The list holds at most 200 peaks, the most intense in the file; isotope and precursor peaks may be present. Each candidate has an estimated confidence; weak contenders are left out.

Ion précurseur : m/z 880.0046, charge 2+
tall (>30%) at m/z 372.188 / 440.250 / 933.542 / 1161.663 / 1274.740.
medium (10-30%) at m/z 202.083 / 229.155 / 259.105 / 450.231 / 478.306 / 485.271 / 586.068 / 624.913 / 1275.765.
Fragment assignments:
- internal SN, 202.083
- internal GSN, 259.105
- b4, 372.188
- y4, 478.306
- b5, 485.271
- y8, 933.542
- y10, 1161.663
- y11, 1274.740
What it could be:
1. IGSNLLDLEVVQFAIK 90%
Modifications: none; Elemental formula: C81H135N19O24; Calculated monoisotopic mass: 1757.9927 Da; Explained intensity: 65%; Protein match: SWI5-dependent HO expression protein 2 (SHE2, P36068); Protein positions: 164-179; Taxon: Saccharomyces cerevisiae; Precursor neutral mass: 1757.995 Da; Order taken from the database: I1-N4, D7-L8, E9-Q12, F13-K16

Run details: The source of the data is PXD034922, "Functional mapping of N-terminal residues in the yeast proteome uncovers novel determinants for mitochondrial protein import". Species of origin: Saccharomyces cerevisiae. Conditions of this sample: strain: BY4741; material: cells; genotype: ARD1-protein A tagged; treatment: bait Ard1p (NatA); extract: IgG affinity purification of translating ribosomes (sel-TRAP). The proteins had been digested by trypsin. Instrument and fragmentation method: Q Exactive, HCD.